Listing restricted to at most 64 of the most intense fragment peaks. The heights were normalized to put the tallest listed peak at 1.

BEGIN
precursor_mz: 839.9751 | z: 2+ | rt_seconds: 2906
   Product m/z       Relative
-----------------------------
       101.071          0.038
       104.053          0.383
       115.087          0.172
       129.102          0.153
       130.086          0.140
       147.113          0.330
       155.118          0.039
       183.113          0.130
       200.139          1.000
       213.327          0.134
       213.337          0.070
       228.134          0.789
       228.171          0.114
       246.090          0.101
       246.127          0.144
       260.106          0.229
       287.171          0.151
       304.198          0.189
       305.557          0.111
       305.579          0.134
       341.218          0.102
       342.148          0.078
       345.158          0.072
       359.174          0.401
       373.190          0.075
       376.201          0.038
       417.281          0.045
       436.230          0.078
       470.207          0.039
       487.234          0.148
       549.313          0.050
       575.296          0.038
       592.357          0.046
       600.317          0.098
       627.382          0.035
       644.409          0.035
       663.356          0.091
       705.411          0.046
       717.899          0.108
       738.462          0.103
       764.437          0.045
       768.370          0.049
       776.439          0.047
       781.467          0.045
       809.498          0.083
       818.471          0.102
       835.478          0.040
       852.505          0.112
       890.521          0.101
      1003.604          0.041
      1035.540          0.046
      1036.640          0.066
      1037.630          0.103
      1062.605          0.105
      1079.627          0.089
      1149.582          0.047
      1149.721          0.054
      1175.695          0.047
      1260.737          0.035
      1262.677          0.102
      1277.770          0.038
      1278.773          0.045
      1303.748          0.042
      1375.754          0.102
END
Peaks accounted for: y1 +K at 147.113; y2 +R(cit) at 304.198; y3 +L at 417.281; y5 +NI at 644.409; y6 +H at 781.467; y7 +A at 852.505; y9 +NL at 1079.627; b2 +NL at 228.134; b3 +M at 359.174; b4 +Q at 487.234; b5 +L at 600.317; b9 at 1035.540; b10 +N at 1149.582; b10++ at 575.296; b11 +I at 1262.677; b12 +L at 1375.754; y1-H2O at 129.102; y1-NH3 at 130.086; y2-NH3 at 287.171; y5-NH3 at 627.382; y6-NH3 at 764.437; y7-NH3 at 835.478; y9-NH3 at 1062.605; y10-NH3 at 1175.695; y11-NH3 at 1303.748; y12-NH3++ at 717.899; b3-NH3 at 342.148; b4-NH3 at 470.207; a2 at 200.139; internal MQ at 260.106; internal LNL at 341.218; internal LMQ at 373.190; internal NLAH at 436.230; Q immonium at 101.071; M immonium at 104.053
Match: NLMQLNLAHNILR(cit)K (prob. 90%)
Mods: citrullination on R13 | Monoisotopic mass: 1677.9348 Da | Intensity explained: 70% | Bonds covered: 11 of 13 | From protein: Prolargin (Prelp, Q9JK53) | Residues: 218-231 | Protein's organism: Mus musculus | Observed mass: 1677.936 Da | Order not fixed by the main ion series: N1-L2, N6-L7

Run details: Taxonomy: Mus musculus. Conditions of this sample: treatment: pulsed SILAC heavy lysine diet. Digestion of the proteins employed trypsin. Fragmentation: HCD.